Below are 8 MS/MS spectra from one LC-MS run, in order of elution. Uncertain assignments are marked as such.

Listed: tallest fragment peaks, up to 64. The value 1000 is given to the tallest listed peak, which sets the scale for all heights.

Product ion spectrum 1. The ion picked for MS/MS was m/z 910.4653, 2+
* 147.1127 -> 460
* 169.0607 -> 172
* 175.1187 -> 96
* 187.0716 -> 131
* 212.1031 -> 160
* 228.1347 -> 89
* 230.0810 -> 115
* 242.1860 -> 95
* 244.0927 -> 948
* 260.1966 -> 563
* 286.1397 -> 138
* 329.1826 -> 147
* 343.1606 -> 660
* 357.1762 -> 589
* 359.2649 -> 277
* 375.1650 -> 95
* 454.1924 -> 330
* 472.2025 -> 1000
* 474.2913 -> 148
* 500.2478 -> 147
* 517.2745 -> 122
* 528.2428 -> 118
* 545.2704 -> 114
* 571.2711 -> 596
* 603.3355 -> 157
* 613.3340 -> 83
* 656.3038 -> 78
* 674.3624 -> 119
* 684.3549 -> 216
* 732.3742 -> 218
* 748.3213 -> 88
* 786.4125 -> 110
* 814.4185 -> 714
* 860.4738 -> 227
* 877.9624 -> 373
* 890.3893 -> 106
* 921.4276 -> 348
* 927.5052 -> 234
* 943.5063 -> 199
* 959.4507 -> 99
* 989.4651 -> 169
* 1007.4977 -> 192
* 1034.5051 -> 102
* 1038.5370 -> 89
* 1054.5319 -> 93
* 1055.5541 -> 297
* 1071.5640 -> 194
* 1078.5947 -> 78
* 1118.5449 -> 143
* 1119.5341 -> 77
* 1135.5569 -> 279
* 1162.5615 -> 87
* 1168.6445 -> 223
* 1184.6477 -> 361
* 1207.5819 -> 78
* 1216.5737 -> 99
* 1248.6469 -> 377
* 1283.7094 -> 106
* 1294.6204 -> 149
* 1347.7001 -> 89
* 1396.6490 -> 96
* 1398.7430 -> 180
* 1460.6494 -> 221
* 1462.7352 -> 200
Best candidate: LGPNYLQIP[Oxidation]VNC[Carbamidomethyl]PYR - 0.20; alternatively LGPNYLQIPVNC[Carbamidomethyl]P[Oxidation]YR - 0.15
The doubt is over which residue is modified.
Interpreted peaks for the leading candidate:
* 147.1127 -> 460 none
* 169.0607 -> 172 none
* 175.1187 -> 96 y1
* 187.0716 -> 131 none
* 212.1031 -> 160 none
* 228.1347 -> 89 none
* 230.0810 -> 115 none
* 242.1860 -> 95 none
* 244.0927 -> 948 none
* 260.1966 -> 563 none
* 286.1397 -> 138 none
* 329.1826 -> 147 none
* 343.1606 -> 660 none
* 357.1762 -> 589 none
* 359.2649 -> 277 none
* 375.1650 -> 95 none
* 454.1924 -> 330 none
* 472.2025 -> 1000 none
* 474.2913 -> 148 none
* 500.2478 -> 147 none
* 517.2745 -> 122 a5
* 528.2428 -> 118 b5-NH3
* 545.2704 -> 114 b5
* 571.2711 -> 596 none
* 603.3355 -> 157 none
* 613.3340 -> 83 none
* 656.3038 -> 78 none
* 674.3624 -> 119 none
* 684.3549 -> 216 none
* 732.3742 -> 218 none
* 748.3213 -> 88 none
* 786.4125 -> 110 b7
* 814.4185 -> 714 none
* 860.4738 -> 227 none
* 877.9624 -> 373 none
* 890.3893 -> 106 none
* 921.4276 -> 348 y7
* 927.5052 -> 234 none
* 943.5063 -> 199 none
* 959.4507 -> 99 none
* 989.4651 -> 169 none
* 1007.4977 -> 192 none
* 1034.5051 -> 102 y8
* 1038.5370 -> 89 none
* 1054.5319 -> 93 none
* 1055.5541 -> 297 none
* 1071.5640 -> 194 none
* 1078.5947 -> 78 none
* 1118.5449 -> 143 none
* 1119.5341 -> 77 none
* 1135.5569 -> 279 none
* 1162.5615 -> 87 y9
* 1168.6445 -> 223 none
* 1184.6477 -> 361 none
* 1207.5819 -> 78 none
* 1216.5737 -> 99 none
* 1248.6469 -> 377 none
* 1283.7094 -> 106 none
* 1294.6204 -> 149 none
* 1347.7001 -> 89 none
* 1396.6490 -> 96 none
* 1398.7430 -> 180 none
* 1460.6494 -> 221 none
* 1462.7352 -> 200 none

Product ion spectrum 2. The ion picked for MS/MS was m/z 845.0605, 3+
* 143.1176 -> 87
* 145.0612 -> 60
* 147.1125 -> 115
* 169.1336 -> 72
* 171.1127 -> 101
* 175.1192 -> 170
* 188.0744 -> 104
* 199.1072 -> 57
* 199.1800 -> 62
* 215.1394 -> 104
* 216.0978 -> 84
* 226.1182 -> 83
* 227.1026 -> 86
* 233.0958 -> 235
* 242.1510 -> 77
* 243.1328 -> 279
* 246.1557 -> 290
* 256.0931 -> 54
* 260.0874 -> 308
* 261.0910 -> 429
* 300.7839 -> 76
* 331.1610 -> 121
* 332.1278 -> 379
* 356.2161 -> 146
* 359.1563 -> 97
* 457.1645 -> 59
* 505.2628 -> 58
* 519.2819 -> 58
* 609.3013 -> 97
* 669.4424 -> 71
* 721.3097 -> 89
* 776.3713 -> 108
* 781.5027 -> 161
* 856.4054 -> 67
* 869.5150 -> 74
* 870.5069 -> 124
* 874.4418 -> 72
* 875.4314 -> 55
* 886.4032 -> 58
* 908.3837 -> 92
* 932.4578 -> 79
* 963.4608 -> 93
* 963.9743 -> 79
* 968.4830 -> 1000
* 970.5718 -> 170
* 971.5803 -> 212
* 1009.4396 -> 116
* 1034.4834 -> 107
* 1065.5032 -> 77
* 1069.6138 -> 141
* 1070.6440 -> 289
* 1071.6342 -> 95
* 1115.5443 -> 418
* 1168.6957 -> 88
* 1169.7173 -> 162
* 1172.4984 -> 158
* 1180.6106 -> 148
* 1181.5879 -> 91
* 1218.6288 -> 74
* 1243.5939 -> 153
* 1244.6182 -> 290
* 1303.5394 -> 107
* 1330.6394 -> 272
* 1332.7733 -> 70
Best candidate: MEAAGFTISGADHPIC[Carbamidomethyl]PVM[Oxidation]LGDAR isolated at M+1 - 0.85
Calculated mass: 2531.1607 Da; From protein: Glycine C-acetyltransferase (Gcat, A0A0G2K2Q2); Residues: 331-354
Interpreted peaks:
* 143.1176 -> 87 none
* 145.0612 -> 60 none
* 147.1125 -> 115 none
* 169.1336 -> 72 none
* 171.1127 -> 101 none
* 175.1192 -> 170 y1
* 188.0744 -> 104 none
* 199.1072 -> 57 none
* 199.1800 -> 62 none
* 215.1394 -> 104 none
* 216.0978 -> 84 int SGA
* 226.1182 -> 83 none
* 227.1026 -> 86 none
* 233.0958 -> 235 a2
* 242.1510 -> 77 none
* 243.1328 -> 279 none
* 246.1557 -> 290 y2
* 256.0931 -> 54 none
* 260.0874 -> 308 none
* 261.0910 -> 429 b2
* 300.7839 -> 76 none
* 331.1610 -> 121 none
* 332.1278 -> 379 b3
* 356.2161 -> 146 none
* 359.1563 -> 97 none
* 457.1645 -> 59 none
* 505.2628 -> 58 none
* 519.2819 -> 58 none
* 609.3013 -> 97 none
* 669.4424 -> 71 none
* 721.3097 -> 89 none
* 776.3713 -> 108 none
* 781.5027 -> 161 none
* 856.4054 -> 67 y16++
* 869.5150 -> 74 none
* 870.5069 -> 124 none
* 874.4418 -> 72 y8
* 875.4314 -> 55 none
* 886.4032 -> 58 none
* 908.3837 -> 92 none
* 932.4578 -> 79 none
* 963.4608 -> 93 y18++
* 963.9743 -> 79 none
* 968.4830 -> 1000 none
* 970.5718 -> 170 none
* 971.5803 -> 212 none
* 1009.4396 -> 116 none
* 1034.4834 -> 107 y9
* 1065.5032 -> 77 y20++
* 1069.6138 -> 141 none
* 1070.6440 -> 289 none
* 1071.6342 -> 95 none
* 1115.5443 -> 418 none
* 1168.6957 -> 88 none
* 1169.7173 -> 162 none
* 1172.4984 -> 158 none
* 1180.6106 -> 148 y11-CH4SO
* 1181.5879 -> 91 none
* 1218.6288 -> 74 none
* 1243.5939 -> 153 none
* 1244.6182 -> 290 y11
* 1303.5394 -> 107 none
* 1330.6394 -> 272 none
* 1332.7733 -> 70 none

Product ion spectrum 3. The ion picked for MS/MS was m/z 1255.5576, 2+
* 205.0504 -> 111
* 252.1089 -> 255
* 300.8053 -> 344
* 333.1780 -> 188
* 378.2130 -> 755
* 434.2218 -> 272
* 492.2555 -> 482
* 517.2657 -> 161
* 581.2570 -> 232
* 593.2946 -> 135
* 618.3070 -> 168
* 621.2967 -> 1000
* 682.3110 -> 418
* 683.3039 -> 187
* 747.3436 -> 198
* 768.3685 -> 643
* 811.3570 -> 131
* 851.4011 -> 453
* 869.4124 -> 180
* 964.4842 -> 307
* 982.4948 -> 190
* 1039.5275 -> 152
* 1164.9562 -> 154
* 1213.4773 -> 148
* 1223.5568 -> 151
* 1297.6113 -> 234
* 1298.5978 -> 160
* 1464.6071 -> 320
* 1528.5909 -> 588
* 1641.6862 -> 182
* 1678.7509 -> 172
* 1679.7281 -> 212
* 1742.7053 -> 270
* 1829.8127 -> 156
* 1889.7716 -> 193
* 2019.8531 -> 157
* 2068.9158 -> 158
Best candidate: [Formyl]-VIHNEFTLGEEC[Carbamidomethyl]ELETM[Oxidation]TGEK - 0.90
Calculated mass: 2509.0989 Da; From protein: Fatty acid-binding protein, liver (Fabp1, P02692); Residues: 58-78
Interpreted peaks:
* 205.0504 -> 111 none
* 252.1089 -> 255 int HN
* 300.8053 -> 344 none
* 333.1780 -> 188 y3
* 378.2130 -> 755 b3
* 434.2218 -> 272 y4
* 492.2555 -> 482 b4
* 517.2657 -> 161 none
* 581.2570 -> 232 y5
* 593.2946 -> 135 none
* 618.3070 -> 168 y6-CH4SO
* 621.2967 -> 1000 b5
* 682.3110 -> 418 y6
* 683.3039 -> 187 none
* 747.3436 -> 198 none
* 768.3685 -> 643 b6
* 811.3570 -> 131 y7
* 851.4011 -> 453 b7-H2O
* 869.4124 -> 180 b7
* 964.4842 -> 307 b8-H2O
* 982.4948 -> 190 b8
* 1039.5275 -> 152 b9
* 1164.9562 -> 154 none
* 1213.4773 -> 148 none
* 1223.5568 -> 151 parent-CH4SO++
* 1297.6113 -> 234 b11
* 1298.5978 -> 160 none
* 1464.6071 -> 320 y13-CH4SO
* 1528.5909 -> 588 y13
* 1641.6862 -> 182 y14
* 1678.7509 -> 172 y15-CH4SO
* 1679.7281 -> 212 none
* 1742.7053 -> 270 none
* 1829.8127 -> 156 none
* 1889.7716 -> 193 none
* 2019.8531 -> 157 none
* 2068.9158 -> 158 none

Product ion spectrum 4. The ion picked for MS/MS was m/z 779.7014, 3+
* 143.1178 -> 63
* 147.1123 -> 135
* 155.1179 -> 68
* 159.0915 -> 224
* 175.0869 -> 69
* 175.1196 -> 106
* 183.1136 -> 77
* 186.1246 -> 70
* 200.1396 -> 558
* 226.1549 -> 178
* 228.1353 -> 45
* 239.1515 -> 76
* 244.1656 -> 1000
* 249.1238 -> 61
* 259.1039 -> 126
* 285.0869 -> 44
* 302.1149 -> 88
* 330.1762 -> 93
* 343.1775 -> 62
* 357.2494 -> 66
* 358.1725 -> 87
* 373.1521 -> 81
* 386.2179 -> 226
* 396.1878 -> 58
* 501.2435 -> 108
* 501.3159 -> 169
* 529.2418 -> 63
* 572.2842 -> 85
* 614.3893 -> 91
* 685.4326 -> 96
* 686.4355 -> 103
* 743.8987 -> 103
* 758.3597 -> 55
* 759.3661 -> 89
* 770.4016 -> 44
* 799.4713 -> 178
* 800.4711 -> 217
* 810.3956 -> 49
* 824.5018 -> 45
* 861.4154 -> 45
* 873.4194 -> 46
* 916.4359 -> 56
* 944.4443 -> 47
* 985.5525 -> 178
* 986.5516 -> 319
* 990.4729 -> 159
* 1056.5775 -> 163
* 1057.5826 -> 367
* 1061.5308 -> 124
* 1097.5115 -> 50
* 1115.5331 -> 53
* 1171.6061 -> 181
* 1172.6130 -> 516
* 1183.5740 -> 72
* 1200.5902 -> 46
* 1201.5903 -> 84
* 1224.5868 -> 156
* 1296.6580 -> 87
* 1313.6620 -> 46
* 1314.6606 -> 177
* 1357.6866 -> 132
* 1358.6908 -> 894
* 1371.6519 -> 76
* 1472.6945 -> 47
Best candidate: GSNVMQTFTFYASEDKLENR - 0.90
Calculated mass: 2336.0743 Da
Interpreted peaks:
* 143.1178 -> 63 none
* 147.1123 -> 135 none
* 155.1179 -> 68 none
* 159.0915 -> 224 none
* 175.0869 -> 69 none
* 175.1196 -> 106 y1
* 183.1136 -> 77 none
* 186.1246 -> 70 none
* 200.1396 -> 558 none
* 226.1549 -> 178 none
* 228.1353 -> 45 none
* 239.1515 -> 76 none
* 244.1656 -> 1000 none
* 249.1238 -> 61 none
* 259.1039 -> 126 b3
* 285.0869 -> 44 none
* 302.1149 -> 88 none
* 330.1762 -> 93 a4
* 343.1775 -> 62 none
* 357.2494 -> 66 none
* 358.1725 -> 87 b4
* 373.1521 -> 81 none
* 386.2179 -> 226 none
* 396.1878 -> 58 none
* 501.2435 -> 108 none
* 501.3159 -> 169 none
* 529.2418 -> 63 none
* 572.2842 -> 85 none
* 614.3893 -> 91 none
* 685.4326 -> 96 none
* 686.4355 -> 103 none
* 743.8987 -> 103 none
* 758.3597 -> 55 none
* 759.3661 -> 89 none
* 770.4016 -> 44 none
* 799.4713 -> 178 none
* 800.4711 -> 217 none
* 810.3956 -> 49 y13++
* 824.5018 -> 45 none
* 861.4154 -> 45 none
* 873.4194 -> 46 none
* 916.4359 -> 56 y15-NH3++
* 944.4443 -> 47 none
* 985.5525 -> 178 none
* 986.5516 -> 319 none
* 990.4729 -> 159 y8
* 1056.5775 -> 163 none
* 1057.5826 -> 367 none
* 1061.5308 -> 124 y9
* 1097.5115 -> 50 none
* 1115.5331 -> 53 none
* 1171.6061 -> 181 none
* 1172.6130 -> 516 none
* 1183.5740 -> 72 none
* 1200.5902 -> 46 none
* 1201.5903 -> 84 none
* 1224.5868 -> 156 y10
* 1296.6580 -> 87 none
* 1313.6620 -> 46 none
* 1314.6606 -> 177 none
* 1357.6866 -> 132 none
* 1358.6908 -> 894 none
* 1371.6519 -> 76 y11
* 1472.6945 -> 47 y12

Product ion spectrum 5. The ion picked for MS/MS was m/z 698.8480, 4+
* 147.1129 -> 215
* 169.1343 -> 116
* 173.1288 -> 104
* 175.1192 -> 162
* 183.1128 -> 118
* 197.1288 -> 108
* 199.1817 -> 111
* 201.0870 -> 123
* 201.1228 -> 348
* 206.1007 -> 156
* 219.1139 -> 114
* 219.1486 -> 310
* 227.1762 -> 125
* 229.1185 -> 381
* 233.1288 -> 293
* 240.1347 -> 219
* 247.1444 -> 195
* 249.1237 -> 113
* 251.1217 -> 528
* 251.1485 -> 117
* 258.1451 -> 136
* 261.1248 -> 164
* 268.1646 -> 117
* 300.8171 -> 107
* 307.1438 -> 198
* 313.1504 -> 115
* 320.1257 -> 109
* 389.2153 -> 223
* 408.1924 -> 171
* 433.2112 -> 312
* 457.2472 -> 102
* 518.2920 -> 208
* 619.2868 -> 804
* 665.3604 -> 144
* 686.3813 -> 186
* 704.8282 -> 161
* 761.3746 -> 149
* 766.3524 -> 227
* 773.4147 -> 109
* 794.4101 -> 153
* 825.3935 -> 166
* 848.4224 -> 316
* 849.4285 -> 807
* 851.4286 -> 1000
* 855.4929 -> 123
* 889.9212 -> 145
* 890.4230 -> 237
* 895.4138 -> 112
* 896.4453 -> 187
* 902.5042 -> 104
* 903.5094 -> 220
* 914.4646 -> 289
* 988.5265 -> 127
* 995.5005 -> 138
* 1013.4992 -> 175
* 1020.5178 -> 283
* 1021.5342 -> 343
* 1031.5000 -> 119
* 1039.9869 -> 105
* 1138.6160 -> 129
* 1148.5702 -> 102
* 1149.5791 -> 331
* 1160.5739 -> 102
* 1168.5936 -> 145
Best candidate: EKPYPVAEVEQLDRLEEFPNTC[Carbamidomethyl]K isolated at M+1 - 0.99
Calculated mass: 2790.3534 Da
Interpreted peaks:
* 147.1129 -> 215 y1
* 169.1343 -> 116 none
* 173.1288 -> 104 none
* 175.1192 -> 162 none
* 183.1128 -> 118 none
* 197.1288 -> 108 none
* 199.1817 -> 111 none
* 201.0870 -> 123 none
* 201.1228 -> 348 none
* 206.1007 -> 156 none
* 219.1139 -> 114 none
* 219.1486 -> 310 none
* 227.1762 -> 125 none
* 229.1185 -> 381 none
* 233.1288 -> 293 none
* 240.1347 -> 219 b2-H2O
* 247.1444 -> 195 none
* 249.1237 -> 113 none
* 251.1217 -> 528 b4-NH3++
* 251.1485 -> 117 none
* 258.1451 -> 136 b2
* 261.1248 -> 164 none
* 268.1646 -> 117 int PVA
* 300.8171 -> 107 none
* 307.1438 -> 198 y2
* 313.1504 -> 115 int PNT
* 320.1257 -> 109 none
* 389.2153 -> 223 int KPY
* 408.1924 -> 171 y3
* 433.2112 -> 312 none
* 457.2472 -> 102 int PYPV
* 518.2920 -> 208 none
* 619.2868 -> 804 y5
* 665.3604 -> 144 none
* 686.3813 -> 186 none
* 704.8282 -> 161 y11++
* 761.3746 -> 149 y12++
* 766.3524 -> 227 y6
* 773.4147 -> 109 none
* 794.4101 -> 153 none
* 825.3935 -> 166 y13++
* 848.4224 -> 316 none
* 849.4285 -> 807 none
* 851.4286 -> 1000 none
* 855.4929 -> 123 none
* 889.9212 -> 145 y14++
* 890.4230 -> 237 y14++ 13C
* 895.4138 -> 112 none
* 896.4453 -> 187 b8-H2O
* 902.5042 -> 104 none
* 903.5094 -> 220 none
* 914.4646 -> 289 b8
* 988.5265 -> 127 none
* 995.5005 -> 138 none
* 1013.4992 -> 175 b17++
* 1020.5178 -> 283 none
* 1021.5342 -> 343 none
* 1031.5000 -> 119 none
* 1039.9869 -> 105 none
* 1138.6160 -> 129 none
* 1148.5702 -> 102 none
* 1149.5791 -> 331 none
* 1160.5739 -> 102 none
* 1168.5936 -> 145 none

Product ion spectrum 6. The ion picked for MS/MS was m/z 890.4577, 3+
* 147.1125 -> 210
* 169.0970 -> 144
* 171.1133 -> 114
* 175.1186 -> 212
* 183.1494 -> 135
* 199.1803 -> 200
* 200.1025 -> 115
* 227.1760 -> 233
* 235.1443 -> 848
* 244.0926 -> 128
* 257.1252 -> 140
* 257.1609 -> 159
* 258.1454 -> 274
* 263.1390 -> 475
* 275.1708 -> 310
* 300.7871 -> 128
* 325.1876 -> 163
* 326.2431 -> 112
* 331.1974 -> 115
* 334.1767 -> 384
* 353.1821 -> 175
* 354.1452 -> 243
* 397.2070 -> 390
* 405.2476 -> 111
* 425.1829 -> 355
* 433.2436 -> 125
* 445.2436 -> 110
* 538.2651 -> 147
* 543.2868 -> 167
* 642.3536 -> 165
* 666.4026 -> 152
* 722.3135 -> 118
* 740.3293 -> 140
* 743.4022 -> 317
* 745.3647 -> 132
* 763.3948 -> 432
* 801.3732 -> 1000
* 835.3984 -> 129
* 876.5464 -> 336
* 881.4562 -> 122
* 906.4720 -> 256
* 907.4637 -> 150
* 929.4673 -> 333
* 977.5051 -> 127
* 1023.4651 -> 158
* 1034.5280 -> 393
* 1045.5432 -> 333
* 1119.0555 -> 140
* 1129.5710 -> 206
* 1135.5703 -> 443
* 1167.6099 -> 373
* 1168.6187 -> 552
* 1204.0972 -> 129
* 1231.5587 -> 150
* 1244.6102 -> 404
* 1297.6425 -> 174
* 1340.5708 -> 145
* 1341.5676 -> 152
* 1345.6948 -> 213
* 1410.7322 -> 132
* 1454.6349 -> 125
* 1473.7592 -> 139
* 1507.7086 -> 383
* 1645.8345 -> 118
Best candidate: YVAVM[Oxidation]PPHIGDQPLTGAYTVTLD[Dehydrated]GR - 0.55; alternatively YVAVM[Oxidation]PPHIGDQPLTGAYTVT[Dehydrated]LDGR - 0.30
The doubt is over which residue is modified.
Interpreted peaks for the leading candidate:
* 147.1125 -> 210 none
* 169.0970 -> 144 none
* 171.1133 -> 114 none
* 175.1186 -> 212 y1
* 183.1494 -> 135 none
* 199.1803 -> 200 none
* 200.1025 -> 115 none
* 227.1760 -> 233 none
* 235.1443 -> 848 a2
* 244.0926 -> 128 none
* 257.1252 -> 140 none
* 257.1609 -> 159 none
* 258.1454 -> 274 none
* 263.1390 -> 475 b2
* 275.1708 -> 310 none
* 300.7871 -> 128 none
* 325.1876 -> 163 none
* 326.2431 -> 112 none
* 331.1974 -> 115 none
* 334.1767 -> 384 b3
* 353.1821 -> 175 none
* 354.1452 -> 243 none
* 397.2070 -> 390 none
* 405.2476 -> 111 a4
* 425.1829 -> 355 none
* 433.2436 -> 125 b4
* 445.2436 -> 110 none
* 538.2651 -> 147 none
* 543.2868 -> 167 y5
* 642.3536 -> 165 y6
* 666.4026 -> 152 none
* 722.3135 -> 118 none
* 740.3293 -> 140 none
* 743.4022 -> 317 y7
* 745.3647 -> 132 none
* 763.3948 -> 432 none
* 801.3732 -> 1000 none
* 835.3984 -> 129 none
* 876.5464 -> 336 none
* 881.4562 -> 122 none
* 906.4720 -> 256 y8
* 907.4637 -> 150 none
* 929.4673 -> 333 none
* 977.5051 -> 127 y9
* 1023.4651 -> 158 none
* 1034.5280 -> 393 y10
* 1045.5432 -> 333 y20++
* 1119.0555 -> 140 y21++
* 1129.5710 -> 206 none
* 1135.5703 -> 443 y11
* 1167.6099 -> 373 none
* 1168.6187 -> 552 none
* 1204.0972 -> 129 y23++
* 1231.5587 -> 150 none
* 1244.6102 -> 404 none
* 1297.6425 -> 174 none
* 1340.5708 -> 145 none
* 1341.5676 -> 152 none
* 1345.6948 -> 213 y13
* 1410.7322 -> 132 none
* 1454.6349 -> 125 none
* 1473.7592 -> 139 y14
* 1507.7086 -> 383 none
* 1645.8345 -> 118 y16

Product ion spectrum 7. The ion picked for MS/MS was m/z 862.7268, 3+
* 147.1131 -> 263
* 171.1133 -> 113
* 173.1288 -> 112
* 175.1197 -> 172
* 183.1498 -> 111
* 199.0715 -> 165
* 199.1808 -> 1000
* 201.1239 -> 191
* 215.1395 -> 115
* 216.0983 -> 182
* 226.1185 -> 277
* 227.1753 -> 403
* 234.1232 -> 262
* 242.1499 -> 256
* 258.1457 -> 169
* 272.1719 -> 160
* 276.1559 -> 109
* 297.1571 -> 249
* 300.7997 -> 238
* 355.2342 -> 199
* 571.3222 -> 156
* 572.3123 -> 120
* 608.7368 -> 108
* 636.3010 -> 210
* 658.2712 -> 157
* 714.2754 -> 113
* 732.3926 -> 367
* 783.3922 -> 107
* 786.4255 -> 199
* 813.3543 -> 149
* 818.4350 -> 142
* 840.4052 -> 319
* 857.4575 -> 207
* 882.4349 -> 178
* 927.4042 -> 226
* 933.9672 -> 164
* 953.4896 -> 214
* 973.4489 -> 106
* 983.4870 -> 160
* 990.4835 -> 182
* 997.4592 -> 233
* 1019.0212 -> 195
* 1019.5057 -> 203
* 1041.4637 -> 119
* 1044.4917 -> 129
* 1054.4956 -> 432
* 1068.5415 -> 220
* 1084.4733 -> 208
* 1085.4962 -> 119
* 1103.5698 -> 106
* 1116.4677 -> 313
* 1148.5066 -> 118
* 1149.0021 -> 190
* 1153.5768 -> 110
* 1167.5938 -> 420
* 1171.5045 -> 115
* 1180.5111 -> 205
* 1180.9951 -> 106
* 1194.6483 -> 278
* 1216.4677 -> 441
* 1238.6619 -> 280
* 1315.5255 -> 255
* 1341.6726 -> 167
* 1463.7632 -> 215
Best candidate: ILQSSSEVGYDAMLGDFVNM[Oxidation]VEK with a potassium ion in place of a proton (+37.956 Da); the site is not settled - 0.40
Interpreted peaks:
* 147.1131 -> 263 y1
* 171.1133 -> 113 none
* 173.1288 -> 112 none
* 175.1197 -> 172 none
* 183.1498 -> 111 none
* 199.0715 -> 165 none
* 199.1808 -> 1000 a2
* 201.1239 -> 191 none
* 215.1395 -> 115 none
* 216.0983 -> 182 none
* 226.1185 -> 277 none
* 227.1753 -> 403 b2
* 234.1232 -> 262 none
* 242.1499 -> 256 none
* 258.1457 -> 169 y2-H2O
* 272.1719 -> 160 none
* 276.1559 -> 109 y2
* 297.1571 -> 249 none
* 300.7997 -> 238 none
* 355.2342 -> 199 b3
* 571.3222 -> 156 none
* 572.3123 -> 120 none
* 608.7368 -> 108 none
* 636.3010 -> 210 y5
* 658.2712 -> 157 none
* 714.2754 -> 113 none
* 732.3926 -> 367 none
* 783.3922 -> 107 none
* 786.4255 -> 199 none
* 813.3543 -> 149 none
* 818.4350 -> 142 none
* 840.4052 -> 319 none
* 857.4575 -> 207 none
* 882.4349 -> 178 y7
* 927.4042 -> 226 none
* 933.9672 -> 164 none
* 953.4896 -> 214 none
* 973.4489 -> 106 none
* 983.4870 -> 160 none
* 990.4835 -> 182 none
* 997.4592 -> 233 y8
* 1019.0212 -> 195 none
* 1019.5057 -> 203 none
* 1041.4637 -> 119 none
* 1044.4917 -> 129 none
* 1054.4956 -> 432 y9
* 1068.5415 -> 220 none
* 1084.4733 -> 208 y20-CH4SO++
* 1085.4962 -> 119 none
* 1103.5698 -> 106 y10-CH4SO
* 1116.4677 -> 313 y20++
* 1148.5066 -> 118 none
* 1149.0021 -> 190 none
* 1153.5768 -> 110 none
* 1167.5938 -> 420 y10
* 1171.5045 -> 115 y21-H2O++
* 1180.5111 -> 205 y21++
* 1180.9951 -> 106 none
* 1194.6483 -> 278 none
* 1216.4677 -> 441 none
* 1238.6619 -> 280 none
* 1315.5255 -> 255 none
* 1341.6726 -> 167 none
* 1463.7632 -> 215 none

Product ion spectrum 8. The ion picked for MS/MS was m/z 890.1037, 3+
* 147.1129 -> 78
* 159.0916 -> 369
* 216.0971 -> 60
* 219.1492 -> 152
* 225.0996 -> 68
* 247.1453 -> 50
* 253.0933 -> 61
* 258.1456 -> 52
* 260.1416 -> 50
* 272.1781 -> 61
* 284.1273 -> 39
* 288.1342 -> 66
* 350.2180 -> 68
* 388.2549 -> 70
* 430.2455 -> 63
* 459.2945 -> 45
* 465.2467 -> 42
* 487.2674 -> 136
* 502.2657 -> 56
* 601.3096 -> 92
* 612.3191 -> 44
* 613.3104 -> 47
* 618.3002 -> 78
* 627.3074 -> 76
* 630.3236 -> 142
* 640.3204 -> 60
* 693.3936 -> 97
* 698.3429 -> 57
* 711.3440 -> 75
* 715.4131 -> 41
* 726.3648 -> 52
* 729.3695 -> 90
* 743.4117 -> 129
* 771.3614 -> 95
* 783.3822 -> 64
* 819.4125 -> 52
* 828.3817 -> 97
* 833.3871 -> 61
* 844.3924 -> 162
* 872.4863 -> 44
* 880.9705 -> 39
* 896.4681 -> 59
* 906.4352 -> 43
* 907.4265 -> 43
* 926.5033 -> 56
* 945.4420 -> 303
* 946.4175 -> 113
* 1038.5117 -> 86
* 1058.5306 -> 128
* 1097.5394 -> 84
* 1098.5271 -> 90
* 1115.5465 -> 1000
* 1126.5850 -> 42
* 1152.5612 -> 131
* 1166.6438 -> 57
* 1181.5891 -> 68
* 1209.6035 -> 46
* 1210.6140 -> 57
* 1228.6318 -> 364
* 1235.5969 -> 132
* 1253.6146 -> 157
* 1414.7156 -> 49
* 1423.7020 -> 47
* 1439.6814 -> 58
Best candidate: FVQQHMGPLNTWIGLTDQNGPWK isolated at M+1 - 0.90
Calculated mass: 2666.3064 Da; From protein: Asialoglycoprotein receptor 1 (Asgr1, P02706); Residues: 199-221
Interpreted peaks:
* 147.1129 -> 78 y1
* 159.0916 -> 369 immonium W
* 216.0971 -> 60 int NT
* 219.1492 -> 152 a2
* 225.0996 -> 68 none
* 247.1453 -> 50 b2
* 253.0933 -> 61 none
* 258.1456 -> 52 none
* 260.1416 -> 50 int TW-CO
* 272.1781 -> 61 none
* 284.1273 -> 39 none
* 288.1342 -> 66 int TW
* 350.2180 -> 68 none
* 388.2549 -> 70 none
* 430.2455 -> 63 y3
* 459.2945 -> 45 none
* 465.2467 -> 42 none
* 487.2674 -> 136 y4
* 502.2657 -> 56 none
* 601.3096 -> 92 y5
* 612.3191 -> 44 none
* 613.3104 -> 47 none
* 618.3002 -> 78 b11-H2O++
* 627.3074 -> 76 b11++
* 630.3236 -> 142 none
* 640.3204 -> 60 b5
* 693.3936 -> 97 none
* 698.3429 -> 57 none
* 711.3440 -> 75 b12-H2O++
* 715.4131 -> 41 none
* 726.3648 -> 52 none
* 729.3695 -> 90 y6
* 743.4117 -> 129 none
* 771.3614 -> 95 b6
* 783.3822 -> 64 none
* 819.4125 -> 52 none
* 828.3817 -> 97 b7
* 833.3871 -> 61 none
* 844.3924 -> 162 y7
* 872.4863 -> 44 none
* 880.9705 -> 39 none
* 896.4681 -> 59 none
* 906.4352 -> 43 none
* 907.4265 -> 43 b8-H2O
* 926.5033 -> 56 none
* 945.4420 -> 303 y8
* 946.4175 -> 113 none
* 1038.5117 -> 86 b9
* 1058.5306 -> 128 y9
* 1097.5394 -> 84 y10-H2O
* 1098.5271 -> 90 y10-NH3
* 1115.5465 -> 1000 y10
* 1126.5850 -> 42 none
* 1152.5612 -> 131 b10
* 1166.6438 -> 57 none
* 1181.5891 -> 68 none
* 1209.6035 -> 46 none
* 1210.6140 -> 57 y11-H2O
* 1228.6318 -> 364 y11
* 1235.5969 -> 132 b11-H2O
* 1253.6146 -> 157 b11
* 1414.7156 -> 49 y12
* 1423.7020 -> 47 none
* 1439.6814 -> 58 b12

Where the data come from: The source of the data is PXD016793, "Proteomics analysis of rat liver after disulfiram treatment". Species of origin: Rattus norvegicus. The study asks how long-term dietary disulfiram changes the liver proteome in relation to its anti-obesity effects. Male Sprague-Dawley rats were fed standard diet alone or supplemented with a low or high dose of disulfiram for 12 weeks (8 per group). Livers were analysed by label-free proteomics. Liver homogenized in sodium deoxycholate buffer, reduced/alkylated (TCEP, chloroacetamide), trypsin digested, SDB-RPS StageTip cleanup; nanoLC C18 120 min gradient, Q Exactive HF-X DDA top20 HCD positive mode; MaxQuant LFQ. Recorded for this sample: strain: Sprague-Dawley; material: liver; treatment: disulfiram; dose: 100 mg/kg body weight; medium: standard diet; time: 12 weeks. Protease for the digest: trypsin. Fragmentation type: HCD.